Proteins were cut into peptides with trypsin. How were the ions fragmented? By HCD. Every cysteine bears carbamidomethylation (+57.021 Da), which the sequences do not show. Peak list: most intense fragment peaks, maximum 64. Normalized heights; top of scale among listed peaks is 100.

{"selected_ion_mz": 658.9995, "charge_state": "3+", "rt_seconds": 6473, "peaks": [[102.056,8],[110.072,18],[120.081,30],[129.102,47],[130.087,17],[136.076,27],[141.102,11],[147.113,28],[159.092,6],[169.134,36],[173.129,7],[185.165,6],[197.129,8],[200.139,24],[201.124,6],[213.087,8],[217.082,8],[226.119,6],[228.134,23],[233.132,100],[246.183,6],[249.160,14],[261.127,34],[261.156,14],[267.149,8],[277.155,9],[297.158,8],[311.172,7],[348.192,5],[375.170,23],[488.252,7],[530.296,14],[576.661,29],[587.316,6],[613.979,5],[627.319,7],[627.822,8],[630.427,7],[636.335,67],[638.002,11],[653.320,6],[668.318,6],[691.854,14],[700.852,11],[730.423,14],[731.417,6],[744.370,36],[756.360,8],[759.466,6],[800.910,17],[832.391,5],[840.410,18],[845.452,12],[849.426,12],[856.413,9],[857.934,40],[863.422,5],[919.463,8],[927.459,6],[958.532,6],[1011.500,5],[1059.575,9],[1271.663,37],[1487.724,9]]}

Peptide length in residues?
Residues: 17.

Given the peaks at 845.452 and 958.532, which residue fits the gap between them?
The step is 113.080; leucine or isoleucine (L/I) has residue mass 113.084 and matches it.

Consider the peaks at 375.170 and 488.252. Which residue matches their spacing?
Difference 113.082, in line with leucine or isoleucine (L/I) (residue mass 113.084).

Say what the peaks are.
147.113 = y1+ +K, 261.156 = y2+ +N, 730.423 = y6+, 845.452 = y7+ +D, 958.532 = y8+ +I, 1059.575 = y9+ +T, 530.296 = y9++, 1271.663 = y11+ +PD, 636.335 = y11++, 700.852 = y12++ +E, 1487.724 = y13+ +S, 744.370 = y13++, 800.910 = y14++ +L, 261.127 = b2+ +M[Oxidation]I, 375.170 = b3+ +N, 488.252 = b4+ +L, 857.934 = b15++, 129.102 = y1-H2O+, 130.087 = y1-NH3+, 627.319 = y11-H2O++, 627.822 = y11-NH3++, 691.854 = y12-H2O++, 849.426 = y15-NH3++, 197.129 = b2-CH4SO+, 311.172 = b3-CH4SO+, 233.132 = a2+, 653.320 = p-NH3+++, 173.129 = internal LS-CO, 200.139 = internal IN-CO, 201.124 = internal LS, 213.087 = internal PD, 217.082 = internal SE, 228.134 = internal IN, 102.056 = immonium E

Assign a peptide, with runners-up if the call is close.
M[Oxidation]INLSEPDTIDERAINK, probability 0.99

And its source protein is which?
Plastin-1 (PLS1, Q14651), residues 168 to 184.